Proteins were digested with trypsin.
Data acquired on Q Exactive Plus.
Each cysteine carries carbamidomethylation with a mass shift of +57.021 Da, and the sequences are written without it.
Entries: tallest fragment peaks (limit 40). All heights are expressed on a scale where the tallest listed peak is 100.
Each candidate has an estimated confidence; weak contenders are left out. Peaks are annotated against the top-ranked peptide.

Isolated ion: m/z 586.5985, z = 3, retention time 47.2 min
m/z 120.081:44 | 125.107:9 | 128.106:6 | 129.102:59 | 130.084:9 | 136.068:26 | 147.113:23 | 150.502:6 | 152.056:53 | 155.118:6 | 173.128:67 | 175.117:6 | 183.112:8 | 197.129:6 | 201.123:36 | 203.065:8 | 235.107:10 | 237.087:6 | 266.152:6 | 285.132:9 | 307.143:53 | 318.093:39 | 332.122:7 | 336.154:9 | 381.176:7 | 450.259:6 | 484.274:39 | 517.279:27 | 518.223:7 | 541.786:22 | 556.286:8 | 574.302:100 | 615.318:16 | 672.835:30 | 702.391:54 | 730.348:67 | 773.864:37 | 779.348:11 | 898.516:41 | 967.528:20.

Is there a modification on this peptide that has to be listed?
Yes, as follows: phosphorylation on S7.

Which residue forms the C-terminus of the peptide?
Lysine, K.

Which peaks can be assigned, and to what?
147.113 -> y(1) +K, 307.143 -> y(2) +C, 517.279 -> y(4) +PL, 574.302 -> y(5) +G, 702.391 -> y(6) +K, 898.516 -> y(8) +PV, 201.123 -> b(2) +LS, 129.102 -> y(1)-18, 130.084 -> y(1)-17, 484.274 -> y(9)-98(2+), 541.786 -> y(10)-98(2+), 615.318 -> y(11)-98(2+), 672.835 -> y(12)-98(2+), 730.348 -> y(13)-98(2+), 773.864 -> y(14)-98(2+), 183.112 -> b(2)-18, 173.128 -> a(2), 197.129 -> PV internal, 203.065 -> SD internal, 318.093 -> SDD internal, 120.081 -> F immonium

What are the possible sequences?
LSDDFDS[Phospho]PVKGPLCK
Assignment confidence: high
Alternative assignments: none in contention

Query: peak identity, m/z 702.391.
mz=702.391; ion=y(6); description=the last 6 residues (KGPLCK), charge 1+

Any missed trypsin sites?
The peptide has 1, after K10.